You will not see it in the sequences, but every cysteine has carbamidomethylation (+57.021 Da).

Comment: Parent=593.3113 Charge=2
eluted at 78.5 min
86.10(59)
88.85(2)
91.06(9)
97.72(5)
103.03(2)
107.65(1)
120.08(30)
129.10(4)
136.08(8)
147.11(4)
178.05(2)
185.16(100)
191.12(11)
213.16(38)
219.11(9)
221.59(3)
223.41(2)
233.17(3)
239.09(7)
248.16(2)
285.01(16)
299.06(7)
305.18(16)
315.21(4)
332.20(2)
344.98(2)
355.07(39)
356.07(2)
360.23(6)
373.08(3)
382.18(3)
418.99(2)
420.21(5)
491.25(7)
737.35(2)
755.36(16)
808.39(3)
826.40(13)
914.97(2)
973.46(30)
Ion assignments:
a2	185.16
imm(L/I)	86.10
b2	213.16
imm(F)	120.08
y9	973.46
y3	305.18
y7	755.36
y8	826.40
FA-CO internal	191.12
FA internal	219.11
imm(Y)	136.08
y5	491.25
b3	360.23
y4	420.21
y1	147.11
y1-H2O	129.10
y8-H2O	808.39
FAY internal	382.18
y7-H2O	737.35
y2	248.16
IFA internal	332.20
Proposed peptide: VIFAYTADGTK
Probability: 99%
Modified residues: none | Formula: C55H84N12O17 | Precursor error: +0.3 ppm | Matched intensity: 77% | Cleavages seen: 8 of 10 | Protein match: KOW domain-containing protein (CHLRE_07g330450v5, A0A2K3DJU3) | Location: 100-110 | Neutral mass: 1184.608 Da | Residues the ladder does not order: V1-I2, Y5-T6

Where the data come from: Biological source: Chlamydomonas reinhardtii. The sample was digested using trypsin. The mass spectrometer used for acquisition was Q Exactive.